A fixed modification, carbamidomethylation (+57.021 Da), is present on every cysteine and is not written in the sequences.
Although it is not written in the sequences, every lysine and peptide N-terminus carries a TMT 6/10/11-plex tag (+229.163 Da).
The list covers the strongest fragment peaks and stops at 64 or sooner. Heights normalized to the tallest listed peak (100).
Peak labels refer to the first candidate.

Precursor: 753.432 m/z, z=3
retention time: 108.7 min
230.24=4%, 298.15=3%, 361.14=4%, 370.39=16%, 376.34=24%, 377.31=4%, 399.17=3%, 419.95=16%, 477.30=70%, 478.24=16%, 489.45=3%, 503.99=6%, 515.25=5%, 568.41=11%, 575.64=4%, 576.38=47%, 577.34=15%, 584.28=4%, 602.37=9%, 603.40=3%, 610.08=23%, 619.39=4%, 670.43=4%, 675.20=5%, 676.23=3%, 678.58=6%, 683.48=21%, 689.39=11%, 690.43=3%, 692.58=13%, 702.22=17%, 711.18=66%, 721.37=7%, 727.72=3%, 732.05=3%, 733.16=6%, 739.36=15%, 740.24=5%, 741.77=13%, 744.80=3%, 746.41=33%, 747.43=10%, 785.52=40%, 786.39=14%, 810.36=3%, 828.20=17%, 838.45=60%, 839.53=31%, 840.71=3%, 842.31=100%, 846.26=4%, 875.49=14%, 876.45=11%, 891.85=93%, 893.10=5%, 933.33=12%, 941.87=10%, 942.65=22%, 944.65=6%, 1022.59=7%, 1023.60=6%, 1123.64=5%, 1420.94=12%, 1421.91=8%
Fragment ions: 842.31 (b14++), 891.85 (b15++), 477.30 (y2), 711.18 (y11++), 838.45 (b6), 576.38 (y3), 785.52 (b13++), 746.41 (y5), 839.53 (b6 iso1), 376.34 (y1), 610.08 (b10-H2O++), 683.48 (b11-H2O++), 419.95 (b6++), 370.39 (b5++), 478.24 (y2 iso1), 739.36 (b5), 577.34 (y3 iso1), 875.49 (y6), 692.58 (b11++), 689.39 (y4), 568.41 (b9++), 747.43 (y5 iso1), 941.87 (b16++), 602.37 (b4), 1022.59 (y7), 721.37 (b5-H2O), 503.99 (b8++), 1023.60 (y7 iso1), 515.25 (b3), 740.24 (b5 iso1), 1123.64 (y8), 377.31 (y1 iso1), 584.28 (b4-H2O), 690.43 (y4 iso1), 603.40 (b4 iso1)
Assignment: SVVSHVPAETFEGLVTK
Certainty: 99%
Modifications: only the fixed ones
Chemical formula: C97[13C]8H170N22[15N]2O30
Calculated monoisotopic mass: 2257.2724 Da
Share of listed intensity explained: 80%
Cleavages seen: 13 of 16
From protein: DNA repair protein RAD50 (PAPYR_561, A0ABQ8UTX3)
Residues: 138-154
Species: Paratrimastix pyriformis
Measured neutral mass: 2257.274 Da
Termini: one end was not made by the enzyme
Residues whose order the peaks leave open: S1-V3, P7-A8

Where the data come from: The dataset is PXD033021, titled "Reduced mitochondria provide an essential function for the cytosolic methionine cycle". The origin of the sample is Paratrimastix pyriformis. Experimental condition: material: cells; tmt channels: differential centrifugation subcellular fractions (LOPIT). Protein cleavage by trypsin. MS/MS on Orbitrap Fusion, fragmentation by CID. The fragment scans are low resolution (about ±0.5 m/z).